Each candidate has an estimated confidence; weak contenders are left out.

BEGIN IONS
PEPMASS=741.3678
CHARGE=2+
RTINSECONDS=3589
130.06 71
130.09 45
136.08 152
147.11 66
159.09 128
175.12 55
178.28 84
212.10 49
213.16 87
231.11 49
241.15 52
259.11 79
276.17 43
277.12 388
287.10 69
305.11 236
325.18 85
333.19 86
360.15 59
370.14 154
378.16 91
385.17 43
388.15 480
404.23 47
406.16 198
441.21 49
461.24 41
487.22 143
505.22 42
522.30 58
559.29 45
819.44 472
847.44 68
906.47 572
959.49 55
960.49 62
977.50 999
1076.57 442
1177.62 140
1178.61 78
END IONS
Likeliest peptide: [Acetyl]-DFTVASPAEFVTR
Estimated confidence: more likely than not
Neutral mass: 1480.721 Da
Explained peaks: 175.12 y_1, 276.17 y_2, 277.12 a_2, 287.10 b_2-18, 305.11 b_2, 378.16 a_3, 385.17 SPAE internal, 388.15 b_3-18, 406.16 b_3, 487.22 b_4-18, 505.22 b_4, 522.30 y_4, 819.44 y_7, 906.47 y_8, 959.49 y_9-18, 960.49 y_9-18 isotope, 977.50 y_9, 1076.57 y_10, 1177.62 y_11

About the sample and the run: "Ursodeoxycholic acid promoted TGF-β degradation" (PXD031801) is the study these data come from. Source organism: Mus musculus. Conditions of this sample: strain: HEK293T; material: immunoprecipitate from cells. The protein sample was treated with trypsin for digestion. For these measurements the instrument was Orbitrap Fusion Lumos and fragmentation was done by HCD.